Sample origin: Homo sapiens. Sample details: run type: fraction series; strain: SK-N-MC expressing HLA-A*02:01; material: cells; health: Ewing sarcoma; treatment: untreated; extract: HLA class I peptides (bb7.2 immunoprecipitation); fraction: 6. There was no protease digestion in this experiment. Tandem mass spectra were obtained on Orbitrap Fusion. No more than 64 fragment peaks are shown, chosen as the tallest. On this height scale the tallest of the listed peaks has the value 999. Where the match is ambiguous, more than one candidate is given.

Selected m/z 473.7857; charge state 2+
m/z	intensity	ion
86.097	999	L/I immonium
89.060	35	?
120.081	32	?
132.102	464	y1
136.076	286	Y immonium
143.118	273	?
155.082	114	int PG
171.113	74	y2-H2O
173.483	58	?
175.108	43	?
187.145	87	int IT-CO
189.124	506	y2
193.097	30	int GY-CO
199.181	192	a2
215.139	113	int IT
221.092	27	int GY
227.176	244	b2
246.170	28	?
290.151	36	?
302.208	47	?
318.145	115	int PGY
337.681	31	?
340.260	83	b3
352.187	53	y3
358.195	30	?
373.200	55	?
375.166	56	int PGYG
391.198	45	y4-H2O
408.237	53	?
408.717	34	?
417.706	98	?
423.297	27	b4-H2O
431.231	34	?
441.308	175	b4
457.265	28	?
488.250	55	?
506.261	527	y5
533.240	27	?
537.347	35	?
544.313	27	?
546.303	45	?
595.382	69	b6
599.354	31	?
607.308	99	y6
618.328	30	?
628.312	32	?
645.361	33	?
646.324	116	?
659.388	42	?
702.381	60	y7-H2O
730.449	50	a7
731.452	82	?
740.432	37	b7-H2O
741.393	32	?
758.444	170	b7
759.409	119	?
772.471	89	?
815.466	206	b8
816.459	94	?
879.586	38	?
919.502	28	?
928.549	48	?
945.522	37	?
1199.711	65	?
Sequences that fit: {"IIITPGYGL": "99%"}
PTMs: none | Elemental formula: C46H75N9O12 | Calculated monoisotopic mass: 945.5535 Da | Precursor mass error: +3.5 ppm | Matched intensity: 71% | Backbone bonds with an ion: 6 of 8 | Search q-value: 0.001 | Protein match: NAD(P) transhydrogenase, mitochondrial (NNT, Q13423) | Precursor neutral mass: 945.557 Da